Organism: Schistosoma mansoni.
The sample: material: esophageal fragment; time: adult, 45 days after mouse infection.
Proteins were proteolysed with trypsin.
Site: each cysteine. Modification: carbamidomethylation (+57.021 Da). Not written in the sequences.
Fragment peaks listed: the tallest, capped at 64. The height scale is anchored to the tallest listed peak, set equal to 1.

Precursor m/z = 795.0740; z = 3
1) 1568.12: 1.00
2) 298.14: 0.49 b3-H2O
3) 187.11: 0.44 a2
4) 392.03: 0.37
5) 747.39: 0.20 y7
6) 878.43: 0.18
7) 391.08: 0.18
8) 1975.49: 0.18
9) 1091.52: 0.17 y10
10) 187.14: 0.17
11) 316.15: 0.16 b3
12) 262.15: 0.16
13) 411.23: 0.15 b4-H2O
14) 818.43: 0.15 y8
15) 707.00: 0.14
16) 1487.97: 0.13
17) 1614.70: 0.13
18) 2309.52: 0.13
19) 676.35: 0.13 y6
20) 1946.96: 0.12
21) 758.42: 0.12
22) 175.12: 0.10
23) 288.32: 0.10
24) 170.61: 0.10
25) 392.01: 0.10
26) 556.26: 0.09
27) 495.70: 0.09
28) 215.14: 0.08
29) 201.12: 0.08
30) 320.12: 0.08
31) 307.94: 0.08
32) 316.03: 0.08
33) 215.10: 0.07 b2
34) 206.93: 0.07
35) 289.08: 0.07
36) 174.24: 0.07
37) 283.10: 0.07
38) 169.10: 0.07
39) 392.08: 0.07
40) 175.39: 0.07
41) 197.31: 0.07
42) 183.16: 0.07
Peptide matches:
#1 DVTLVSYSLGVGTCLAAAEELSK (highly likely, 90%)
Modified residues: only the fixed ones
Chemical formula: C103H171N25O37S
Share of listed intensity explained: 30%
Measured neutral mass: 2382.200 Da